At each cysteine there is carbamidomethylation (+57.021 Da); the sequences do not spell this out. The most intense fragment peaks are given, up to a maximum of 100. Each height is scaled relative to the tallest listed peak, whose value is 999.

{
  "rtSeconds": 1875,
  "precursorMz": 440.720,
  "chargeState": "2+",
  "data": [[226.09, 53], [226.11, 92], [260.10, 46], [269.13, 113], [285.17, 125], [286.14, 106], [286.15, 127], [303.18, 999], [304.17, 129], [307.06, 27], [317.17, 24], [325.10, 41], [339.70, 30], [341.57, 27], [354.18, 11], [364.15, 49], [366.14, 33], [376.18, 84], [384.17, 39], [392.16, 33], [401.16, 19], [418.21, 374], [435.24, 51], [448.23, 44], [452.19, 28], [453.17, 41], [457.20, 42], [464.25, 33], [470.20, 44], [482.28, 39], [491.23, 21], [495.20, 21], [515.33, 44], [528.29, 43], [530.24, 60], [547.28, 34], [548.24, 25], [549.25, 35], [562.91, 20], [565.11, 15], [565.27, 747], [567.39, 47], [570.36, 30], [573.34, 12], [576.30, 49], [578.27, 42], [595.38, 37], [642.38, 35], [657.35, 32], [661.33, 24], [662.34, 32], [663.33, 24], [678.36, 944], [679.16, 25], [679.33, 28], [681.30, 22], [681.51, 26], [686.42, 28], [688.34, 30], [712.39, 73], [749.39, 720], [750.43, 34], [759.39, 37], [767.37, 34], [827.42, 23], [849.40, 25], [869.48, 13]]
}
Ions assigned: 303.18 (y2 +QR), 418.21 (y3 +D), 565.27 (y4 +F), 678.36 (y5 +L), 749.39 (y6 +A), 578.27 (b5), 285.17 (y2-H2O), 286.15 (y2-NH3), 661.33 (y5-NH3), 376.18 (internal-LFD)
Best candidate: MALFDQR (high)
Modifications: none
Chemical formula: C38H61N11O11S
Theoretical neutral mass: 879.4273 Da
Matched intensity: 65%
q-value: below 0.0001
From protein: Proline iminopeptidase (CCNA_01285, A0A0H3C7R9)
Location: 77-83
Neutral mass: 879.425 Da
Residues the ladder does not order: Q6-R7

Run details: The sample derives from Caulobacter vibrioides NA1000. Sample details: strain: NA1000; material: whole cells. enzyme=trypsin. What were the spectra measured on? timsTOF Pro.